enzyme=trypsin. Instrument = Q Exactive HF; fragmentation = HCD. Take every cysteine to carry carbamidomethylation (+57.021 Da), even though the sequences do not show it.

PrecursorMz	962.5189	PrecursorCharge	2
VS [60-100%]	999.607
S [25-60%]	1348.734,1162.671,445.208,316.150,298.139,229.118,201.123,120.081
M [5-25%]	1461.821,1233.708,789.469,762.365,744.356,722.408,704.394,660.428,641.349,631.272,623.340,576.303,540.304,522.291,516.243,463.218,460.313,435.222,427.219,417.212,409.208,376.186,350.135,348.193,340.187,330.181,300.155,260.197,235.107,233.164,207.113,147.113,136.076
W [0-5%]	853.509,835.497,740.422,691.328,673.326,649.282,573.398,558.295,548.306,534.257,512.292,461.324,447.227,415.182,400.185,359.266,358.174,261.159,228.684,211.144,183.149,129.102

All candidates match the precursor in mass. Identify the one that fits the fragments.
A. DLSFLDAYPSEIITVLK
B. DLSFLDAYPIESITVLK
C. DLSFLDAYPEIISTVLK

B
b and y ions matched: 16 for A, 18 for B and 16 for C.

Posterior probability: 0.99
Interpreted peaks: y1 (147.113), y2 (260.197), y3 (359.266), y4 (460.313), y5 (573.398), y6 (660.428), y7 (789.469), y9 (999.607), y10 (1162.671), y11 (1233.708), y12 (1348.734), y13 (1461.821), b2 (229.118), b3 (316.150), b4 (463.218), b5 (576.303), b6 (691.328), b7 (762.365), y1-H2O (129.102), y13-H2O²⁺ (722.408), b3-H2O (298.139), b4-H2O (445.208), b5-H2O (558.295), b7-H2O (744.356), a2 (201.123), a4 (435.222), a5 (548.306), int. PI-CO (183.149), int. SF-CO (207.113), int. PI (211.144), int. FL-CO (233.164), int. SF (235.107), int. FL (261.159), int. LDA (300.155), int. LSF-H2O (330.181), int. PIE (340.187), int. LSF (348.193), int. DAY (350.135), int. FLD (376.186), int. PIES (427.219), int. FLDA (447.227), int. PIESI (540.304), int. PIESIT (641.349), F immonium (120.081), Y immonium (136.076)